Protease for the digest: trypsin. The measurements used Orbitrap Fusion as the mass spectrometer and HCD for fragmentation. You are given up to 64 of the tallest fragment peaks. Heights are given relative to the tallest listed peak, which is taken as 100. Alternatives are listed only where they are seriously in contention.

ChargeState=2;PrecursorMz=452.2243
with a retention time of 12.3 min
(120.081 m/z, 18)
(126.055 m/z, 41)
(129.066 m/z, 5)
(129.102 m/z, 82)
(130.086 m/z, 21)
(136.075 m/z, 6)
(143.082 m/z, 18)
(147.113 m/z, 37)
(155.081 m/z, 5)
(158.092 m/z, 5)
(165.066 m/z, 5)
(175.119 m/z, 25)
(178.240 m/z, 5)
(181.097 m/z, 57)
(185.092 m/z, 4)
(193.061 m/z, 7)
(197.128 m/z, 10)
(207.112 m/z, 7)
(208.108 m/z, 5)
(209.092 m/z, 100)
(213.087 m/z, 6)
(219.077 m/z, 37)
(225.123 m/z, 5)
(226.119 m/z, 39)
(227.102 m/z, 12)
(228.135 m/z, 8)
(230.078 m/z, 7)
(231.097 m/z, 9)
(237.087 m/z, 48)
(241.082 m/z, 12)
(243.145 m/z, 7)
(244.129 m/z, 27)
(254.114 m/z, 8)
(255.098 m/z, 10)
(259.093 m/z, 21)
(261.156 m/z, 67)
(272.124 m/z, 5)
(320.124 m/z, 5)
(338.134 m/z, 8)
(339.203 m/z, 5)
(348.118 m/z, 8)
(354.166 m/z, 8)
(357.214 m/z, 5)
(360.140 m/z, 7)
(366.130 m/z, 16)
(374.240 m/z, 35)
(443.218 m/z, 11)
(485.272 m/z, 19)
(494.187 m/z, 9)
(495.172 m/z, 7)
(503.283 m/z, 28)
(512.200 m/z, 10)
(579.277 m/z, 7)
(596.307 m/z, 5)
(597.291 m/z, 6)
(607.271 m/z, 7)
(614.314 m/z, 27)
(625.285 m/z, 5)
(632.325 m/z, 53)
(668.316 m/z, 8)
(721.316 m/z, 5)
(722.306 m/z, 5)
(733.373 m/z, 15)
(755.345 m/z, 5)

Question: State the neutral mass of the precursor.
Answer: 902.434 Da, where the mass equals 2 times (m/z − 1.00728).

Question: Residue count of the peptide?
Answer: Residues: 7.

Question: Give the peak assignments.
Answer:
129.102: y1-H2O
261.156: y2
632.325: y5
147.113: y1
374.240: y3
503.283: y4
244.129: a2
614.314: y5-H2O
130.086: y1-NH3
485.272: y4-H2O
143.082: a1
733.373: y6
443.218: parent-H2O++
512.200: b4-H2O
255.098: b2-NH3
254.114: b2-H2O
360.140: internal TEE
243.145: y2-H2O
357.214: y3-NH3
272.124: b2
625.285: b5-H2O

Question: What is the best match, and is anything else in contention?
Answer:
#1 (ac)-QTEELNK, probability 0.90